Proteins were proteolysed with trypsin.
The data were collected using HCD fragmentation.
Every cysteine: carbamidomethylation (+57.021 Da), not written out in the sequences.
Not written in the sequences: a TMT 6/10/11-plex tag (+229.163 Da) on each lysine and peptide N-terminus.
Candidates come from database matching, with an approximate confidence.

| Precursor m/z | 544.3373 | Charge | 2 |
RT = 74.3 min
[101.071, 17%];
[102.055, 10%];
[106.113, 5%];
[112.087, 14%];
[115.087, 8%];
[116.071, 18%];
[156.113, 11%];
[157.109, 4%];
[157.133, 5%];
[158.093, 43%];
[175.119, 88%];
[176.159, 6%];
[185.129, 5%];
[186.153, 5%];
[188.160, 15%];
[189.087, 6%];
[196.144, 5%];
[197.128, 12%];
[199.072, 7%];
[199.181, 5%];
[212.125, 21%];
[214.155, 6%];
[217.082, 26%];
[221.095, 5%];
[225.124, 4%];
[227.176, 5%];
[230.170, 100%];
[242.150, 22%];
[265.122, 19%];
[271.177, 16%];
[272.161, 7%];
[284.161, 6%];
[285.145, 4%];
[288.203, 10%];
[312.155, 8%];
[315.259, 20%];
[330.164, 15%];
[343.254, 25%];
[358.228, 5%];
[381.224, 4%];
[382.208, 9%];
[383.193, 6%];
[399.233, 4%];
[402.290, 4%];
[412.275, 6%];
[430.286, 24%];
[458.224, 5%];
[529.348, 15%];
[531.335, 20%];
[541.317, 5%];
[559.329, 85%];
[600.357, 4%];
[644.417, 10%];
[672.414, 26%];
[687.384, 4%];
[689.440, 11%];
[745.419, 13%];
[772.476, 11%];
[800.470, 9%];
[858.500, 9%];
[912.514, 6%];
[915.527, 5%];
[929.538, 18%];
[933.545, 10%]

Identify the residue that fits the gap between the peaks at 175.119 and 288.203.
The gap comes to 113.084. The residue that fits is leucine or isoleucine (L/I), residue mass 113.084.

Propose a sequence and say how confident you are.
1. LSELQLR (confidence 99%)

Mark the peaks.
230.17 = cleaved tag | 175.12 = y1 | 559.33 = b3 | 158.09 = y1-NH3 | 672.41 = b4 | 217.08 = internal-SE | 343.25 = b1 | 430.29 = b2 | 242.15 = internal-LQ | 531.34 = a3 | 315.26 = a1 | 101.07 = immonium Q | 271.18 = y2-NH3 | 529.35 = y4 | 330.16 = internal-SEL | 112.09 = immonium R-NH3 | 745.42 = y6 | 772.48 = a5 | 644.42 = a4 | 288.20 = y2 | 102.06 = immonium E | 800.47 = b5 | 312.16 = internal-SEL-H2O | 199.07 = internal-SE-H2O | 214.16 = internal-LQ-CO | 189.09 = internal-SE-CO | 412.28 = b2-H2O | 541.32 = b3-H2O | 458.22 = internal-SELQ | 157.11 = y1-H2O | 399.23 = y3-NH3 | 402.29 = a2

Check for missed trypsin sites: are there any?
Missed sites: 0.

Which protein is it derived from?
Zinc finger C3H1 domain-containing protein (ZFC3H1, O60293), residues 369 to 375; the same sequence is also encoded elsewhere (other genes: 2).

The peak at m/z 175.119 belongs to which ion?
m/z 175.119, ion y1, the last residue (R), charge 1+.